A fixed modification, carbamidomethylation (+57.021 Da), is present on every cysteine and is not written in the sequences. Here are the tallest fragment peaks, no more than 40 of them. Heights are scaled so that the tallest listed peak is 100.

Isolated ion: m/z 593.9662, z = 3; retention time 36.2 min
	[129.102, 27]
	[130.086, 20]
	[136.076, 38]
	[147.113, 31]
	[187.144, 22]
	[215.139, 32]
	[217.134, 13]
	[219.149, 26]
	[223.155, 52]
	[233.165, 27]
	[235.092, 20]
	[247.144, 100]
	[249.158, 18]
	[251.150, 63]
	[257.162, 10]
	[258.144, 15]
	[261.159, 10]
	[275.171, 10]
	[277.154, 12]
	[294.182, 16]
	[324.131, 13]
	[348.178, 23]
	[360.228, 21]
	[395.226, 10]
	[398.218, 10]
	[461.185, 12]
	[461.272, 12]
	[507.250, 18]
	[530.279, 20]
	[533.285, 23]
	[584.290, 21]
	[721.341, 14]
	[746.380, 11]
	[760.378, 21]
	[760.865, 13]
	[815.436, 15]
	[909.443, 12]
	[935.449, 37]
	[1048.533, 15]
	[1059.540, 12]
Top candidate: IFHADHPFTYYIQK
Conf.: very high
Close rivals: none in contention
Mods: none | Calculated monoisotopic mass: 1778.8780 Da | Error: -0.7 ppm | Intensity explained: 34% | Backbone bonds with an ion: 6 of 13 | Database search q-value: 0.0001 | Source protein: Serpin domain-containing protein (PSYICH_LOCUS9329, A0A9P0GCA1) | Position in protein: 370-383 | Observed mass: 1778.877 Da | Residues whose order the peaks leave open: I1-F2, A4-H6, P7-F8, T9-I12
Assigned peaks:
	[129.102, 27] = y1-H2O
	[130.086, 20] = y1-NH3
	[136.076, 38] = imm. Y
	[147.113, 31] = y1
	[187.144, 22] = ?
	[215.139, 32] = ?
	[217.134, 13] = ?
	[219.149, 26] = ?
	[223.155, 52] = ?
	[233.165, 27] = a2
	[235.092, 20] = ?
	[247.144, 100] = ?
	[249.158, 18] = ?
	[251.150, 63] = ?
	[257.162, 10] = y2-H2O
	[258.144, 15] = y2-NH3
	[261.159, 10] = b2
	[275.171, 10] = y2
	[277.154, 12] = ?
	[294.182, 16] = ?
	[324.131, 13] = internal HAD
	[348.178, 23] = ?
	[360.228, 21] = ?
	[395.226, 10] = ?
	[398.218, 10] = b3
	[461.185, 12] = internal HADH
	[461.272, 12] = ?
	[507.250, 18] = y12^3
	[530.279, 20] = y8^2
	[533.285, 23] = ?
	[584.290, 21] = ?
	[721.341, 14] = b6
	[746.380, 11] = ?
	[760.378, 21] = ?
	[760.865, 13] = ?
	[815.436, 15] = y6
	[909.443, 12] = ?
	[935.449, 37] = ?
	[1048.533, 15] = ?
	[1059.540, 12] = y8

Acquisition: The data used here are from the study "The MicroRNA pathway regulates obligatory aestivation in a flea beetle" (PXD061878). The sample under study is from Psylliodes chrysocephalus. Sample details: material: whole body, adult females (pool of 4). The protein sample was treated with trypsin for digestion. These are HCD spectra acquired on Q Exactive.